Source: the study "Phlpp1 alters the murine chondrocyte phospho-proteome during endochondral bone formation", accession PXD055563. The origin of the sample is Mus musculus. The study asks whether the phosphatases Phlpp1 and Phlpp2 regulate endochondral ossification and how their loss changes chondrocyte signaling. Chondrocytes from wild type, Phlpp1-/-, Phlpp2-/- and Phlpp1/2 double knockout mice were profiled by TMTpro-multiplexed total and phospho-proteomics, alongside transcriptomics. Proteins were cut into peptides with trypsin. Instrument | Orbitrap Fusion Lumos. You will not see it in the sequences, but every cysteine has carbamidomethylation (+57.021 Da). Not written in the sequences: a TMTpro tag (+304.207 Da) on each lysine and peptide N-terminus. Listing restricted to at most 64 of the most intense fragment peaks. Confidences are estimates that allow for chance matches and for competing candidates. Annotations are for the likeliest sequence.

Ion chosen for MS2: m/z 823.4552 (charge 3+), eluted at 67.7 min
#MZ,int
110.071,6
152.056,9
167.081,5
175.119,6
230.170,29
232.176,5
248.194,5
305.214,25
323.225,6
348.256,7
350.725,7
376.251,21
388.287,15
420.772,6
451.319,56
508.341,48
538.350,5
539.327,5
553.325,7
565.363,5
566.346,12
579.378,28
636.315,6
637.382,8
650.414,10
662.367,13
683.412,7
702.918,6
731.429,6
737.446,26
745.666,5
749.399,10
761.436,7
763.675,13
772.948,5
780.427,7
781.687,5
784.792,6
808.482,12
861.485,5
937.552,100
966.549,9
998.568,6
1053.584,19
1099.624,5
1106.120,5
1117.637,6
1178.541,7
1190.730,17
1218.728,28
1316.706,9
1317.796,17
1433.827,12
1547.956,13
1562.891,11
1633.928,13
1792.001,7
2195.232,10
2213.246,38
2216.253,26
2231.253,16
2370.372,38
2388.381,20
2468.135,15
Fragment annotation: 451.319 y1+ | 508.341 y2+ | 579.378 y3+ | 650.414 y4+ | 737.446 y5+ | 808.482 y6+ | 966.549 y8+ | 1053.584 y9+ | 1433.827 y13+ | 376.251 b1+ | 350.725 b4++ | 1316.706 b10+ | 683.412 b4-NH3+ | 937.552 b7-H3PO4+ | 553.325 b9-H3PO4++ | 1218.728 b10-H3PO4+ | 1317.796 b11-H3PO4+ | 702.918 b12-H3PO4++ | 731.429 b13-H3PO4++ | 1562.891 b14-H3PO4+ | 1633.928 b15-H3PO4+ | 1792.001 b17-H3PO4+ | 348.256 a1+ | 305.214 intact tag
Leading candidate: APARPAS[+79.9663]PALVSGTASAAGK
Probability: 99%
Modified residues: phosphorylation on S7 | Elemental formula: C92[13C]14H181N26[15N]4O34P | Precursor error: -0.3 ppm | Bond coverage: 12 of 19 | Residues whose order the peaks leave open: P2-R4, P5-S7, P8-L10, G13-T14